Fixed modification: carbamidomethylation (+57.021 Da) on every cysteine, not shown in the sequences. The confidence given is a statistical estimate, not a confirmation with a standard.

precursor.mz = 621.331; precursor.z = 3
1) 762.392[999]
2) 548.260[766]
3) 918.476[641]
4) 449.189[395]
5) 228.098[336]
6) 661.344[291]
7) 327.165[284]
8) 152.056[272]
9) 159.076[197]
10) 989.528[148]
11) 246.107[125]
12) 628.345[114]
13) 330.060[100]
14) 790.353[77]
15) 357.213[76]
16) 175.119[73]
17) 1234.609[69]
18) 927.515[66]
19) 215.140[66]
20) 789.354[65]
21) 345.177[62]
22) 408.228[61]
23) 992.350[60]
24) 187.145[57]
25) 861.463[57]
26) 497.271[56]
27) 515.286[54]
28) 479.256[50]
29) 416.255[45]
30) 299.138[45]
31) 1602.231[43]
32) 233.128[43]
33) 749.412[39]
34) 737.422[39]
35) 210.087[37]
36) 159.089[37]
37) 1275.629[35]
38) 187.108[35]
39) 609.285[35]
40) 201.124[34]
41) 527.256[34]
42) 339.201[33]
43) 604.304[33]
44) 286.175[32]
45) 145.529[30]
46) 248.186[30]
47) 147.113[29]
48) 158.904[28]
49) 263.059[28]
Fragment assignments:
175.119 → y1 +R
449.189 → y3 +CN
548.260 → y4 +V
661.344 → y5 +L
762.392 → y6 +T
861.463 → y7 +V
918.476 → y8 +G
989.528 → y9 +A
1234.609 → y12 +GST
159.076 → b2 +SA
246.107 → b3 +S
345.177 → b4 +V
515.286 → b6 +VA
228.098 → b3-H2O
327.165 → b4-H2O
497.271 → b6-H2O
187.108 → int(SV)
187.145 → int(TL-CO)
201.124 → int(VT)
215.140 → int(TL)
286.175 → int(SVV)
357.213 → int(ASVV)
What it could be: {"SASVVAIGSTAGVTLVCNR": 0.99}
Elemental formula: C77H136N24O27S; Cleavages seen: 13 of 18; Protein: Uterine Lumin Expressed/locailized (ule-3, Q18947); Protein's organism: Caenorhabditis elegans

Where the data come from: This sample is of Caenorhabditis elegans origin. The sample was digested using trypsin. Spectrometer: Q Exactive. Processing: isotope clusters collapsed and converted to charge 1; other peaks left as measured.